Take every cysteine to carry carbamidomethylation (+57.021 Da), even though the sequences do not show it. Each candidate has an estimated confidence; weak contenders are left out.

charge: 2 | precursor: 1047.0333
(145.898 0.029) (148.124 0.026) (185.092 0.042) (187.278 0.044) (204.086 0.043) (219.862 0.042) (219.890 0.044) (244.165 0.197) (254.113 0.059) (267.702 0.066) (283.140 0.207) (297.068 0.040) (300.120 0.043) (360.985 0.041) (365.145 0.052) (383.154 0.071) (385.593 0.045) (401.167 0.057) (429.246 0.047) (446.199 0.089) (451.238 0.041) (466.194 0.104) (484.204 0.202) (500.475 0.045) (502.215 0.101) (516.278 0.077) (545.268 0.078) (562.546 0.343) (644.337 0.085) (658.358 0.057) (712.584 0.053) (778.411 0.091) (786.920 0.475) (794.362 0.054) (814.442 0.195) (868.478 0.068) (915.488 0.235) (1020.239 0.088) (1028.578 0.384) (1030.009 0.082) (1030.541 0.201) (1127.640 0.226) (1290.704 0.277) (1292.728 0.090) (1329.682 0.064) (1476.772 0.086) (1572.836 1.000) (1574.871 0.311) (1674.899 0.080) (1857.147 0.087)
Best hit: ESTTTPGQYVLTGLQSGQPK as its M+1 isotope - fairly confident
Calculated monoisotopic mass: 2091.0484 Da | Protein match: SHC-transforming protein 1 (SHC1, P29353) | Order not fixed by the main ion series: E1-T5, P6-Q8, G13-L14, G17-Q18, P19-K20
Peak identities: 244.165 y2, 283.140 int PGQ, 300.120 b3-H2O, 401.167 b4-H2O, 429.246 y4, 502.215 b5-H2O, 516.278 y5, 545.268 int PGQYV, 644.337 y6, 658.358 int PGQYVL, 778.411 y15-NH3 2+, 786.920 y15 2+, 814.442 y8, 915.488 y9, 1028.578 y10, 1127.640 y11, 1290.704 y12, 1572.836 y15

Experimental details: The biological source of the sample is Homo sapiens. Experimental condition: strain: NB4; material: cells; medium: RPMI-1640; method: label-free nanoLC-MS/MS, Q Exactive, Top10 HCD. Digest: trypsin. Method used for fragmentation: HCD.